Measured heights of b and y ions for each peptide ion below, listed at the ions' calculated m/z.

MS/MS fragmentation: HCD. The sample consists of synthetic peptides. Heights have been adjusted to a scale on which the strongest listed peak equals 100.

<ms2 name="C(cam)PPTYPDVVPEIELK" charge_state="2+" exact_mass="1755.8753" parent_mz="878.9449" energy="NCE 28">
<Mz>1499.799 1402.746 1301.699 1255.566 1138.635 1041.583 1029.471 930.403 926.556 831.334 827.487 798.930 750.403 728.419 651.353 619.254 569.821 502.324 456.191 389.239 355.143 260.197 258.091 147.113</Mz>
<int>33.0 5.3 14.9 2.1 100.0 5.3 11.7 4.3 6.4 2.1 7.4 50.0 26.6 48.9 7.4 28.7 3.2 5.3 11.7 4.3 9.6 8.5 11.7 4.3</int>
<ion>"y13" "y12" "y11" "b11" "y10" "y9" "b9" "b8" "y8" "b7" "y7" "y14++" "y13++" "y6" "y11++" "b5" "y10++" "y4" "b4" "y3" "b3" "y2" "b2" "y1"</ion>
</ms2>

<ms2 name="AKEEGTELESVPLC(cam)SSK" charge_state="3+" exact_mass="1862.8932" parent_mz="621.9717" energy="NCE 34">
<Mz>1074.495 1006.487 987.463 877.445 858.420 790.413 745.336 692.354 691.344 616.294 594.292 515.246 494.235 481.208 373.172 346.176 329.182 321.177 234.145 200.139 147.113</Mz>
<int>6.0 3.0 4.0 9.0 8.0 4.0 15.0 32.0 100.0 3.0 10.0 2.0 1.0 20.0 2.0 25.0 2.0 5.0 2.0 3.0 2.0</int>
<ion>"b10" "y9" "b9" "y8" "b8" "y7" "b7" "b13++" "y6" "b6" "y5" "b5" "b9++" "y4" "b7++" "y6++" "b3" "y3" "y2" "b2" "y1"</ion>
</ms2>

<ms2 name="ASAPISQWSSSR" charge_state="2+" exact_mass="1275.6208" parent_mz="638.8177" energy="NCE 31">
<Mz>1118.559 1047.522 950.469 837.385 750.353 622.294 559.783 524.265 440.250 436.215 349.183 327.166 262.151 230.114 175.119 159.076</Mz>
<int>4.0 52.0 22.0 91.0 16.0 27.0 17.0 100.0 2.0 16.0 5.0 4.0 2.0 1.0 2.0 5.0</int>
<ion>"y10" "y9" "y8" "y7" "y6" "y5" "y10++" "y9++" "b5" "y4" "y3" "b4" "y2" "b3" "y1" "b2"</ion>
</ms2>

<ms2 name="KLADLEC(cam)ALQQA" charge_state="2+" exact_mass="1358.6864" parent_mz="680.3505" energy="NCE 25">
<Mz>1142.587 1118.515 1014.529 901.445 830.408 819.367 690.324 670.377 635.827 571.797 541.334 530.293 507.768 459.256 451.226 428.250 415.707 346.172 313.223 242.186 218.114</Mz>
<int>82.0 1.0 100.0 60.0 16.0 3.0 8.0 23.0 45.0 33.0 19.0 3.0 22.0 7.0 19.0 10.0 3.0 30.0 9.0 4.0 79.0</int>
<ion>"b10" "y10" "b9" "b8" "b7" "y7" "y6" "b6" "b11++" "b10++" "b5" "y5" "b9++" "y4" "b8++" "b4" "b7++" "y3" "b3" "b2" "y2"</ion>
</ms2>

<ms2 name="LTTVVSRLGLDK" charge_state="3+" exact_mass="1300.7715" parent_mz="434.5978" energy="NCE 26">
<Mz>986.599 887.531 788.462 594.851 545.329 544.327 493.803 444.269 432.245 394.735 262.140 215.139 147.113</Mz>
<int>2.0 8.0 4.0 52.0 8.0 100.0 23.0 25.0 2.0 4.0 4.0 23.0 8.0</int>
<ion>"y9" "y8" "y7" "y11++" "y5" "y10++" "y9++" "y8++" "y4" "y7++" "y2" "b2" "y1"</ion>
</ms2>

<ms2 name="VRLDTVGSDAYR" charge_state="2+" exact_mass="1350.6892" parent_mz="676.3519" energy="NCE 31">
<Mz>1177.585 1096.527 1014.521 983.443 943.484 868.416 828.457 767.368 741.425 684.404 668.300 626.818 611.278 585.336 507.764 484.288 472.246 409.219 369.261 338.182 256.177 175.119</Mz>
<int>16.0 26.0 18.0 15.0 76.0 61.0 2.0 12.0 5.0 9.0 27.0 4.0 2.0 6.0 3.0 63.0 4.0 100.0 4.0 3.0 12.0 38.0</int>
<ion>"b11" "y10" "b10" "y9" "b9" "y8" "b8" "y7" "b7" "b6" "y6" "y11++" "y5" "b5" "b10++" "b4" "b9++" "y3" "b3" "y2" "b2" "y1"</ion>
</ms2>

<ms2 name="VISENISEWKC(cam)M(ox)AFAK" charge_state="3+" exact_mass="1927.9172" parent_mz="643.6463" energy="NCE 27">
<Mz>1273.570 1186.538 1058.515 1057.496 915.432 871.416 858.890 815.374 750.852 743.321 693.831 637.289 529.252 365.218 300.192 218.150 213.160 147.113</Mz>
<int>4.0 2.0 2.0 4.0 11.0 3.0 100.0 6.0 7.0 3.0 2.0 5.0 2.0 2.0 1.0 4.0 15.0 3.0</int>
<ion>"y10" "y9" "b9" "y8" "y15++" "y7" "y14++" "y13++" "y12++" "y6" "y11++" "y10++" "y8++" "y3" "b3" "y2" "b2" "y1"</ion>
</ms2>

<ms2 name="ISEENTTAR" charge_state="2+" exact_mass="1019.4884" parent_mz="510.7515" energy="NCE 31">
<Mz>907.412 820.380 691.337 562.294 448.251 347.204 246.156 201.123 175.119</Mz>
<int>100.0 50.0 32.0 26.0 32.0 13.0 7.0 26.0 9.0</int>
<ion>"y8" "y7" "y6" "y5" "y4" "y3" "y2" "b2" "y1"</ion>
</ms2>

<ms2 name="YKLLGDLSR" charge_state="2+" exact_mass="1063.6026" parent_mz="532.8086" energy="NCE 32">
<Mz>901.547 773.452 660.367 547.283 518.334 490.262 451.277 405.250 375.235 292.166 175.119</Mz>
<int>3.0 100.0 55.0 37.0 4.0 3.0 21.0 17.0 15.0 26.0 4.0</int>
<ion>"y8" "y7" "y6" "y5" "b4" "y4" "y8++" "b3" "y3" "b2" "y1"</ion>
</ms2>